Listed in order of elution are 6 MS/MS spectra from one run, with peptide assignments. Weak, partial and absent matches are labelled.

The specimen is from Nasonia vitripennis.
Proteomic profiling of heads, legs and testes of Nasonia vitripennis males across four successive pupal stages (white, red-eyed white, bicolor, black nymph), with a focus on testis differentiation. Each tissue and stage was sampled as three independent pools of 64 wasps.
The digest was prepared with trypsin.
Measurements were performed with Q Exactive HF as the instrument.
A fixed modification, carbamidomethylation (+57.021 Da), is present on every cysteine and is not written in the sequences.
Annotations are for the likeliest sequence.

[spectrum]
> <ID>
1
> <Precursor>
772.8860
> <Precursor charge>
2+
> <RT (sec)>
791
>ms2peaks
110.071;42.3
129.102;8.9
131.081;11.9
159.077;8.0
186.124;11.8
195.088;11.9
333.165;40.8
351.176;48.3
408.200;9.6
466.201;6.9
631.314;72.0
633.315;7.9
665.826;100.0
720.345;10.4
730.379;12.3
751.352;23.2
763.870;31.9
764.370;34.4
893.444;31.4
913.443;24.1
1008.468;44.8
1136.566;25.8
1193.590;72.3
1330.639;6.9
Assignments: 110.071 immonium H, 131.081 AS-28 internal, 159.077 AS internal, 186.124 a2, 195.088 HG internal, 333.165 b3-18, 351.176 b3, 408.200 b4, 631.314 y7, 633.315 b6-18, 665.826 y13^2, 730.379 y8, 763.870 precursor-17^2, 764.370 precursor-17^2 13C, 893.444 y9, 913.443 b8, 1008.468 y10, 1136.566 y11, 1193.590 y12, 1330.639 y13
Candidate peptides:
1. NVHGKDYVPASGSGR at M+1 | almost certain
Monoisotopic mass: 1542.7539 Da | Taxon: Nasonia vitripennis

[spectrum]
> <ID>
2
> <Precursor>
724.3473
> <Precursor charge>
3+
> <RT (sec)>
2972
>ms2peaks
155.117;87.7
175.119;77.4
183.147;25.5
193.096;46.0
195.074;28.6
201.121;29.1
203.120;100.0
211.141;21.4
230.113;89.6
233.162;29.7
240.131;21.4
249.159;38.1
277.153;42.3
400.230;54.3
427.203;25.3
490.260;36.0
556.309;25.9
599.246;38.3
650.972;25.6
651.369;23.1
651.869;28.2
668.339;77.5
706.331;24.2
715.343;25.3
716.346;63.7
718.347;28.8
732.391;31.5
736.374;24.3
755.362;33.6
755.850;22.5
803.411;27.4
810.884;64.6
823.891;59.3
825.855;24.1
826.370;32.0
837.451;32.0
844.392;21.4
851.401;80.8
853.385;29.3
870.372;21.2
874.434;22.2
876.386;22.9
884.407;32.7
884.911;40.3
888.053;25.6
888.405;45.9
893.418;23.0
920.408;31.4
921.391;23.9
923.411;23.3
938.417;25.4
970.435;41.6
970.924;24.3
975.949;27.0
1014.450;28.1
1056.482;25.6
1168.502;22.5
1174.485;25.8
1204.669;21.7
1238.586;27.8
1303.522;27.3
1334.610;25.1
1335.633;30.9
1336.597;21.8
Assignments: 175.119 y1, 193.096 a2, 490.260 y4, 732.391 y6, 755.362 y13^2, 823.891 y14^2, 884.407 b16^2, 884.911 b16^2 13C
Candidate peptides:
1. GYGFVHFETEEAANKSIDR at M+1 | more likely than not

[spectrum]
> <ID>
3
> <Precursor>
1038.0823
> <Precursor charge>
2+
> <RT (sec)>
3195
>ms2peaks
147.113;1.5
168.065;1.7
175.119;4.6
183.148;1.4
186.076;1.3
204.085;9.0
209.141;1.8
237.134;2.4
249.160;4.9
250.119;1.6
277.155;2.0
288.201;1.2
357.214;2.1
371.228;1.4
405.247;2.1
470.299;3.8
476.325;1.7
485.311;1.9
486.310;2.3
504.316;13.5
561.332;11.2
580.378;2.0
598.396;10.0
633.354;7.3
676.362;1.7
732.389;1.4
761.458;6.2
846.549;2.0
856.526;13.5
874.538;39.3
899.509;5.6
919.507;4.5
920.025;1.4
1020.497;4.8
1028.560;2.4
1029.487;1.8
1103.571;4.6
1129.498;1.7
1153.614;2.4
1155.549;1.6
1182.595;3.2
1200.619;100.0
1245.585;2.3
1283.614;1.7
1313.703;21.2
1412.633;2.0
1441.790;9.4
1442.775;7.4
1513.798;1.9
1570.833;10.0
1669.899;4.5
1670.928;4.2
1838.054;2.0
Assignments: 175.119 y1, 249.160 a2, 277.155 b2, 288.201 y2, 357.214 KVE internal, 371.228 EKL internal, 405.247 b3, 470.299 IKVE internal, 476.325 a4, 486.310 b4-18, 504.316 b4, 561.332 y5, 633.354 b5, 676.362 y6, 761.458 b6, 856.526 b7-18, 874.538 b7, 899.509 y17^2, 1028.560 precursor-18^2, 1103.571 y11, 1182.595 y12-18, 1200.619 y12, 1313.703 y13, 1441.790 y14, 1513.798 b14, 1570.833 y15, 1669.899 y16
Candidate peptides:
1. YIKVEKLPGGAIEDSSVLR at M+1 | almost certain
Monoisotopic mass: 2073.1470 Da | Taxon: Nasonia vitripennis

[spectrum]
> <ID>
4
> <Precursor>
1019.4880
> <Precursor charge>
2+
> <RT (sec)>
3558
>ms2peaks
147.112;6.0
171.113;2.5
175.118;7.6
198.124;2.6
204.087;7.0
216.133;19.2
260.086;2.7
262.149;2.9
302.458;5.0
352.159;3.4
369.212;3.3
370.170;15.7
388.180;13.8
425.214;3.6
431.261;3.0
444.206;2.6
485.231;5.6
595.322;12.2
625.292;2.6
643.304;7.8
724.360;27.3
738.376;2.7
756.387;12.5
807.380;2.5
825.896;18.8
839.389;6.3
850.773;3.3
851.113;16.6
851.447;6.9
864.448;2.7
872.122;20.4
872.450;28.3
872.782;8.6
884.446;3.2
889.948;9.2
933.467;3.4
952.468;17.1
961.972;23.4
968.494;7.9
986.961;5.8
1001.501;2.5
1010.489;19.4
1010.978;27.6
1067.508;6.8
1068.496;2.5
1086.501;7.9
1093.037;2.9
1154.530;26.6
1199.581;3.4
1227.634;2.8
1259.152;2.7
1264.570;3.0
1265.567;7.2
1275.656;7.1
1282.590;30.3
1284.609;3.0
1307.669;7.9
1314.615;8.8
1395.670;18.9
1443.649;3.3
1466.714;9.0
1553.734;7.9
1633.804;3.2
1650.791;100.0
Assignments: 171.113 GL internal, 175.118 y1, 198.124 SK-18 internal, 216.133 SK internal, 260.086 b3, 262.149 y2, 369.212 PSAI internal, 370.170 b4-18, 388.180 b4, 425.214 y3, 444.206 IQSD internal, 485.231 b5, 595.322 y5, 625.292 b7-18, 643.304 b7, 724.360 y6, 738.376 b8-18, 756.387 b8, 807.380 b16^2, 825.896 y15^2, 839.389 y7, 884.446 b9, 889.948 y16^2, 933.467 y17^2, 952.468 y8, 961.972 y18^2, 1010.489 precursor-18^2, 1010.978 precursor-17^2, 1067.508 y9, 1068.496 b11-18, 1086.501 b11, 1154.530 y10, 1199.581 b12, 1264.570 y11-18, 1265.567 y11-17, 1282.590 y11, 1314.615 b13, 1395.670 y12, 1443.649 b14, 1466.714 y13, 1553.734 y14, 1650.791 y15
Candidate peptides:
1. N[Deamidated]GSKPSAIQSDIDEGLYSR | almost certain
Monoisotopic mass: 2036.9651 Da | Taxon: Nasonia vitripennis

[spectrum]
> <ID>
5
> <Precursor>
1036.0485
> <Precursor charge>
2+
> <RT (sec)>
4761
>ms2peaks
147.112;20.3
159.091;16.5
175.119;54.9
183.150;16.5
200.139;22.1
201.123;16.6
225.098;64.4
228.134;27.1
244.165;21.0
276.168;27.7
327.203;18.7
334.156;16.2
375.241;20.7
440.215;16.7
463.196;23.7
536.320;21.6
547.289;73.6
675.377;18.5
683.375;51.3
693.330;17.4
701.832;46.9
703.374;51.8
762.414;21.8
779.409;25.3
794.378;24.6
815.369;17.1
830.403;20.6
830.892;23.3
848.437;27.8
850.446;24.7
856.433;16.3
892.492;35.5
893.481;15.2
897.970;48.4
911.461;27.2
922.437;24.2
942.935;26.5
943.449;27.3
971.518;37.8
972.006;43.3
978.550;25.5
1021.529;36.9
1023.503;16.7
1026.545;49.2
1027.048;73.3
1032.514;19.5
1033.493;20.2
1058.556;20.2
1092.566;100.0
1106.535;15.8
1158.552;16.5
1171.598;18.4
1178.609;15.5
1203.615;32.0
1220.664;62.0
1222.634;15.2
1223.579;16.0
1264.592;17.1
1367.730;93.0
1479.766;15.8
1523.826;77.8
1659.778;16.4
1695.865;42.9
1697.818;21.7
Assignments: 175.119 y1, 200.139 KA internal, 228.134 LN internal, 276.168 b2, 375.241 b3, 536.320 y4, 547.289 b5, 703.374 b7, 762.414 y13^2, 779.409 y6, 848.437 y15^2, 850.446 b8, 892.492 y7, 897.970 b16^2, 971.518 y17^2, 978.550 b9, 1021.529 y8, 1026.545 precursor-18^2, 1027.048 precursor-17^2, 1092.566 y9, 1178.609 b11, 1220.664 y10, 1367.730 y11, 1523.826 y13, 1695.865 y15
Candidate peptides:
1. KFVGDGVFKAELNEFLTR at M+1 | highly likely
Monoisotopic mass: 2069.0946 Da | Taxon: Nasonia vitripennis

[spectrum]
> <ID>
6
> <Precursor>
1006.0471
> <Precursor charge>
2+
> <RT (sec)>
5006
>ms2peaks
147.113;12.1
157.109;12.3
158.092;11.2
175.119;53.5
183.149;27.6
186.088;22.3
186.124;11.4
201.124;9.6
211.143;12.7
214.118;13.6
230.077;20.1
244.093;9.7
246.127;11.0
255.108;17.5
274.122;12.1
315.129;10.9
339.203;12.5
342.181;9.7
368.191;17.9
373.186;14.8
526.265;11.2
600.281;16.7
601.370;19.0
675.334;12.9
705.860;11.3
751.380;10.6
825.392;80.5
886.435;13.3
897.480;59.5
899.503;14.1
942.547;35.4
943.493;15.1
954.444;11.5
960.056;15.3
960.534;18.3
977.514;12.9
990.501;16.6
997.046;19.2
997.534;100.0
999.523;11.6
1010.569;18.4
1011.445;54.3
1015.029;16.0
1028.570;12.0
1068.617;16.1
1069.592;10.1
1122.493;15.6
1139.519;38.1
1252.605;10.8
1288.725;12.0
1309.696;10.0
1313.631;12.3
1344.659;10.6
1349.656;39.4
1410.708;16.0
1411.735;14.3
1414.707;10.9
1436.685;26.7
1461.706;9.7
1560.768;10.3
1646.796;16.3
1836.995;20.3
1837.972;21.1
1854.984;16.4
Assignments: 157.109 y1-18, 158.092 y1-17, 175.119 y1, 339.203 PGLA internal, 601.370 y5, 705.860 b12^2, 943.493 b7, 997.046 precursor-18^2, 997.534 precursor-17^2, 1068.617 y10, 1410.708 b12, 1836.995 b16, 1837.972 y16-17, 1854.984 y16
Candidate peptides:
1. RWLVLCN[Deamidated]PGLAEIIAER | less likely